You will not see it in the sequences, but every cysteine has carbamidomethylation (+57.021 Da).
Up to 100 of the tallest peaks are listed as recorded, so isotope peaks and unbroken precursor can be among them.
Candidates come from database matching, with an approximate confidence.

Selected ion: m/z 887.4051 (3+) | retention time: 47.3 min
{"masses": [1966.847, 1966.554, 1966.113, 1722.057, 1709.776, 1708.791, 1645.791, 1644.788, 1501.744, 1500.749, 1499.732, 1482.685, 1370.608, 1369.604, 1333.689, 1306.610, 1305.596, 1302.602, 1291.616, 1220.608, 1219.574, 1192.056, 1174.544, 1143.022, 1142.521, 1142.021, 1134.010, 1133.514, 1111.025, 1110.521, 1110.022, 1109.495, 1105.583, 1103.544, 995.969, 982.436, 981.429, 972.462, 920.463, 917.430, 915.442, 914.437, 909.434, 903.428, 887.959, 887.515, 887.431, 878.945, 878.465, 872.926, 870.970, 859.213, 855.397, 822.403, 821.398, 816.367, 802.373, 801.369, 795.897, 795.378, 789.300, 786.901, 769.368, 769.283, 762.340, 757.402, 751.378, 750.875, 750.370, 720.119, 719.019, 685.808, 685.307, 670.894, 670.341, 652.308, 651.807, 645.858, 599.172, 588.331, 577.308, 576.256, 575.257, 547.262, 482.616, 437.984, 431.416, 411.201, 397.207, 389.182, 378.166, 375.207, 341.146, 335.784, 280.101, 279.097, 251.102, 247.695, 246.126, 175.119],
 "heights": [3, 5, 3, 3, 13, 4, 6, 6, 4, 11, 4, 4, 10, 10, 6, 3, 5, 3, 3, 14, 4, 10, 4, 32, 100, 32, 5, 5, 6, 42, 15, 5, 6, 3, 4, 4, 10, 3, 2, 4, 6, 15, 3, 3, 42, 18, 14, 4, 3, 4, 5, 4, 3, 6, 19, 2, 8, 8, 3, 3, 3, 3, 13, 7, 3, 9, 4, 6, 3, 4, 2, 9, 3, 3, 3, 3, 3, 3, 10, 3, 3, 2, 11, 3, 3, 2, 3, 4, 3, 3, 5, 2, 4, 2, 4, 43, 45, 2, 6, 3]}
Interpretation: DYVPDQPHPEIPYQCPM(+15.99)TFGPR, highly likely
Modified residues: oxidation on M17
Monoisotopic mass: 2659.1835 Da
Share of listed intensity explained: 34%
Cleavages seen: 10 of 21
Organism: Homo sapiens
Order taken from the database: D1-Y2, P4-H8, P9-E10, P12-Y13, P16-M17, T18-P21
What each peak is:
175.119,y1
577.308,y5
821.398,y7
411.201,y7++
981.429,y8
1109.495,y9
1369.604,y11
685.307,y11++
1482.685,y12
1708.791,y14
1142.021,y19++
279.097,b2
378.166,b3
757.402,y7-CH4SO
917.430,y8-CH4SO
1644.788,y14-CH4SO
1110.022,y19-CH4SO++
1133.514,y19-NH3++
251.102,a2
341.146,int(PDQ)
389.182,int(PYQ)
575.257,int(PDQPH)
280.101,b2 isotope
576.256,int(PDQPH) isotope
822.403,y7 isotope
982.436,y8 isotope
1134.010,y19-NH3++ isotope
1370.608,y11 isotope
1645.791,y14-CH4SO isotope

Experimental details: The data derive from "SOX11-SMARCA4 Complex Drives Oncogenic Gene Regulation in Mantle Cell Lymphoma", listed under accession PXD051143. The sample was prepared from Homo sapiens. The sample: strain: JVM2; material: nuclear protein extract; genotype: BioID2 only (control); treatment: doxycycline 0.1 ug/mL and biotin 50 uM; time: 24 h; extract: streptavidin pull-down of biotinylated proteins. Proteolysis: trypsin. Acquisition: HCD on Orbitrap Fusion Lumos.